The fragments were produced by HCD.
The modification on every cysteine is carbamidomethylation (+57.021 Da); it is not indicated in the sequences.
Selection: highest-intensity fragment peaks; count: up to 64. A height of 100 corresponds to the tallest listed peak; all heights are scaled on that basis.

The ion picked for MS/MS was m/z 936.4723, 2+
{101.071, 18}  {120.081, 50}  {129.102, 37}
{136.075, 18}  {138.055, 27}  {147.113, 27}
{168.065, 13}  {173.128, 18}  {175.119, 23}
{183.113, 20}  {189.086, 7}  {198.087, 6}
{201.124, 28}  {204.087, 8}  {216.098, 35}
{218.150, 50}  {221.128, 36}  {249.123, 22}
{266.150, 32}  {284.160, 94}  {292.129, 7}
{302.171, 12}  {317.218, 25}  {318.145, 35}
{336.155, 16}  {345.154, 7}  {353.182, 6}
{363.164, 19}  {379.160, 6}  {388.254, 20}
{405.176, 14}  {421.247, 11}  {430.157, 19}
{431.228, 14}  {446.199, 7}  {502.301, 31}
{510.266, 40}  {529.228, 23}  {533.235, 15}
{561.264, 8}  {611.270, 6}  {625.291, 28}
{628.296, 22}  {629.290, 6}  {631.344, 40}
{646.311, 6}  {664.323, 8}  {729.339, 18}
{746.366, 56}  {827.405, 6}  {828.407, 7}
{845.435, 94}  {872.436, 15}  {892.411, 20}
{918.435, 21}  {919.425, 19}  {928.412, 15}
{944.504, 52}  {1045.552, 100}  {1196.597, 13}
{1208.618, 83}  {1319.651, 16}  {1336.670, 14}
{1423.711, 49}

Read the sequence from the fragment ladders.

The precursor, m/z 936.4723 with charge state 2+, has neutral mass 1870.930 Da.

Here is the y series, read from the C-terminus and starting from water plus a proton (19.018):
y1 147.113: +128.095 = K
y2 218.150: +71.037 = A
y3 317.218: +99.068 = V
y4 388.254: +71.036 = A
y5 502.301: +114.047 = N
y6 631.344: +129.043 = E
y7 746.366: +115.022 = D
y8 845.435: +99.069 = V
y9 944.504: +99.069 = V
y10 1045.552: +101.048 = T
y11 1208.618: +163.066 = Y
y12 1336.670: +128.052 = Q
y13 1423.711: +87.041 = S
Beyond the last y ion, up to the whole peptide (MH+): 448.23 = residues left unassigned

Here is the b series, read from the N-terminus and starting from a proton (1.007):
b2 201.124: +200.117 = maybe L/I + S, or T + V; order not shown
b3 302.171: +101.047 = T
b? 664.323: +362.152 = residues left unassigned
b? 827.405: +163.082 = Y

b 302.171 plus y 1423.711 differs from the neutral mass plus two protons by 147.06 = F

These steps get as far as <gap 200.117>TFSQYTVVDENAVAK, leaving the gaps open.

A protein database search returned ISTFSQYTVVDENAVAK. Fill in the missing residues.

Gap 200.117 -> IS (200.116)
Its calculated mass is 1870.931 Da, and the precursor gives 1870.930.

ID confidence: 99%
Assigned peaks:
1045.552 y(10)
845.435 y(8)
284.160 b(3)-H2O
1208.618 y(11)
746.366 y(7)
944.504 y(9)
218.150 y(2)
120.081 immonium F
1423.711 y(13)
631.344 y(6)
129.102 y(1)-H2O
221.128 int(TF-CO)
318.145 int(STF-H2O)
216.098 int(SQ)
502.301 y(5)
201.124 b(2)
147.113 y(1)
317.218 y(3)
249.123 int(TF)
388.254 y(4)
183.113 b(2)-H2O
430.157 int(DENA)
363.164 int(FSQ)
173.128 a(2)
101.071 immonium Q
729.339 y(7)-NH3
136.075 immonium Y
336.155 int(STF)
1319.651 y(12)-NH3
1336.670 y(12)
431.228 b(4)-H2O
302.171 b(3)
664.323 b(6)
292.129 int(QY)
828.407 y(8)-NH3
345.154 int(FSQ-H2O)
189.086 int(ST)
646.311 b(6)-H2O
198.087 int(SQ-H2O)
379.160 int(SQY)
827.405 b(7)